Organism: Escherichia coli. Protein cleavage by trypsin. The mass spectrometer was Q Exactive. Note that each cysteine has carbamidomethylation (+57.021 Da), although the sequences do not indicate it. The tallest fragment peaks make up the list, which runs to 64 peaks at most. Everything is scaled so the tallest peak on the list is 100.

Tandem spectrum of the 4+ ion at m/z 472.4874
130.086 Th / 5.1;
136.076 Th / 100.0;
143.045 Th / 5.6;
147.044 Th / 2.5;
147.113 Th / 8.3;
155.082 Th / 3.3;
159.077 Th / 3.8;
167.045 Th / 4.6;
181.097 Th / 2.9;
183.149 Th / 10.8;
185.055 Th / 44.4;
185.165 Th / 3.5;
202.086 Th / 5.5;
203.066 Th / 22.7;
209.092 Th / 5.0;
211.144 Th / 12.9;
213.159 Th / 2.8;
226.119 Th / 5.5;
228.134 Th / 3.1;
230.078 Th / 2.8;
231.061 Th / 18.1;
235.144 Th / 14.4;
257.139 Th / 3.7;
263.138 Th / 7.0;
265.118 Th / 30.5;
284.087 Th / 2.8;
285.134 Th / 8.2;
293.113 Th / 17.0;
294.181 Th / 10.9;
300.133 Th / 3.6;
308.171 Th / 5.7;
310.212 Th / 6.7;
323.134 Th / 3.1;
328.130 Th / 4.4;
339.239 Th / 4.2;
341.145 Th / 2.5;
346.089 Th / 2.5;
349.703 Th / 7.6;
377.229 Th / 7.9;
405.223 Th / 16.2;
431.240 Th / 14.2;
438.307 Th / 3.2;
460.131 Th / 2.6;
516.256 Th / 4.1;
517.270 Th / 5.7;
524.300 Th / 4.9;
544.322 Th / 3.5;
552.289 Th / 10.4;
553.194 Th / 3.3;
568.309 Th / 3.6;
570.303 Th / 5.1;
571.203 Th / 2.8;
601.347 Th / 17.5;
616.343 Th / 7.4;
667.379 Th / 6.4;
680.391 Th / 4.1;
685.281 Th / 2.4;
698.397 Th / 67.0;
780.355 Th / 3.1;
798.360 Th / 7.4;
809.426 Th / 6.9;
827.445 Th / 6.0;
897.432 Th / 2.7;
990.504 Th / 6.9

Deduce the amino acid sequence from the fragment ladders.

The neutral mass is 1885.920 Da for the 4+ precursor at m/z 472.4874.

y series, read from the C-terminus, starting from water plus a proton (19.018):
y1 147.113: +128.095 = K
y2 294.181: +147.068 = F
y3 431.240: +137.059 = H
y4 544.322: +113.082 = L/I
y5 601.347: +57.025 = G
y6 698.397: +97.050 = P
y7 827.445: +129.048 = E
y8 990.504: +163.059 = Y
What is left from the last y ion to MH+: 896.42 = a gap of unknown composition

The b series is read from the N-terminus and starts from a proton (1.007):
b2 231.061: +230.054 = perhaps D + D
b3 346.089: +115.028 = D
b4 460.131: +114.042 = N
b6 685.281: +225.150 = maybe K + P; order not shown
b7 798.360: +113.079 = L/I
b8 897.432: +99.072 = V

That gives [230.054 Da]DN[225.150 Da]LVYEPGLHFK; these steps do not settle the rest. Any L could be I.

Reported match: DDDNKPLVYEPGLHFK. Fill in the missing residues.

230.054: DD, 230.054 by calculation
225.150: KP, 225.148 by calculation
Peptide mass: 1885.921 Da (calculated).

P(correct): 0.99
Matched peaks:
- y1, 147.113
- y2, 294.181
- y3, 431.240
- y4, 544.322
- y5, 601.347
- y6, 698.397
- y6++, 349.703
- y7, 827.445
- y8, 990.504
- b2, 231.061
- b3, 346.089
- b4, 460.131
- b6, 685.281
- b7, 798.360
- b8, 897.432
- y1-NH3, 130.086
- y7-H2O, 809.426
- y7-H2O++, 405.223
- b5-NH3, 571.203
- b7-H2O, 780.355
- a2, 203.066
- internal PG, 155.082
- internal PL-CO, 183.149
- internal LV-CO, 185.165
- internal PL, 211.144
- internal LV, 213.159
- internal DN, 230.078
- internal VY-CO, 235.144
- internal HF-CO, 257.139
- internal VY, 263.138
- internal YE-CO, 265.118
- internal HF, 285.134
- internal YE, 293.113
- internal GLH, 308.171
- internal PLV, 310.212
- internal KPL, 339.239
- internal KPLV, 438.307
- internal PGLHF, 552.289
- imm(Y), 136.076